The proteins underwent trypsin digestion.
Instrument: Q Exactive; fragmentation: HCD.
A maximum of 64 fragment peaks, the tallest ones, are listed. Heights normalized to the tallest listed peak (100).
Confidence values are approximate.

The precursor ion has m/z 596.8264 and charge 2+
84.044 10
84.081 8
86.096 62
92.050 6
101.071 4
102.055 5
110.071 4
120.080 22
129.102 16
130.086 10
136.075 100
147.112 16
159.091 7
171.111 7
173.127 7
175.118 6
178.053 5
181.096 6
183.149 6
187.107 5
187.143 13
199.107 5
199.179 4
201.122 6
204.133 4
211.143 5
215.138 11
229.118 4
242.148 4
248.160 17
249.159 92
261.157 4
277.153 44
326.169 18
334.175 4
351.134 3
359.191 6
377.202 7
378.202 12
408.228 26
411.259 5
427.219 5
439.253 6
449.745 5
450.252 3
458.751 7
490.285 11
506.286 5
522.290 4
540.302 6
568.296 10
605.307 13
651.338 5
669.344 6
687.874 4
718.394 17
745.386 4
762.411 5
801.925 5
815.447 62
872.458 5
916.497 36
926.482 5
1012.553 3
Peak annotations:
147.112: y1 +K
248.160: y2 +T
377.202: y3 +E
490.285: y4 +I
605.307: y5 +D
718.394: y6 +L
815.447: y7 +P
408.228: y7(2+)
916.497: y8 +T
458.751: y8(2+)
277.153: b2 +YL
378.202: b3 +T
129.102: y1-H2O
130.086: y1-NH3
359.191: y3-H2O
449.745: y8-H2O(2+)
1012.553: y9-NH3
506.286: y9-H2O(2+)
249.159: a2
171.111: internal TP-CO
181.096: internal TP-H2O
183.149: internal PL-CO
187.143: internal LT-CO
199.107: internal TP
201.122: internal LD-CO
211.143: internal PL
215.138: internal LT
229.118: internal LD
326.169: internal PLD
427.219: internal TPLD
439.253: internal PLDI
568.296: internal PLDIE
669.344: internal PLDIET
84.044: imm(E-H2O)
84.081: imm(K-NH3)
86.096: imm(L/I)
102.055: imm(E)
136.075: imm(Y)
Call: YLTPLDIETK
Posterior probability: 0.99
Modified residues: none; Elemental formula: C55H89N11O18; Precursor error: -0.4 ppm; Intensity explained: 83%; Cleavages seen: 8 of 9; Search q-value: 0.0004; Observed mass: 1191.638 Da